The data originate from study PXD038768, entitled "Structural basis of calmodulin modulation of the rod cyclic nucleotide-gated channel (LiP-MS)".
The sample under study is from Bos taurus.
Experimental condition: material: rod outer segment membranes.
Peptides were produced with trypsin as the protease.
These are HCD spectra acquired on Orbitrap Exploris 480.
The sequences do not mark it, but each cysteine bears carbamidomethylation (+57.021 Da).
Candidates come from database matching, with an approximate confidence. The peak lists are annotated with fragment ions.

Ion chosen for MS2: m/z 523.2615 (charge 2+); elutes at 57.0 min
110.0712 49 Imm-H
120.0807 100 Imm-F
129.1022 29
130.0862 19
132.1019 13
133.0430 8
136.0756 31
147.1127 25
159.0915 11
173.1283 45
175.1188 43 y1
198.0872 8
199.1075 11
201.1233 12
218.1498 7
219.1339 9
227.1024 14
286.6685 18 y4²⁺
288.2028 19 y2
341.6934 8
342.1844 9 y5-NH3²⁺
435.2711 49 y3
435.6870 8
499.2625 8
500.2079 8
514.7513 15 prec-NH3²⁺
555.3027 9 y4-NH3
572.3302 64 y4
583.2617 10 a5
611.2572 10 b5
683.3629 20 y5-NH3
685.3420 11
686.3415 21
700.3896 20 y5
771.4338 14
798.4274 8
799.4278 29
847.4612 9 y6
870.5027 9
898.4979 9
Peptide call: [-17.0265]-QSFQHFLR
How sure: 0.90
Modified residues: cyclisation to pyroglutamate on the N-terminus; Matched intensity: 54%; Backbone bonds with an ion: 6 of 7; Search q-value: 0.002; Protein: Regulator of G-protein signaling 9 (RGS9, O46469); Stretches of unproven order: Q1-S2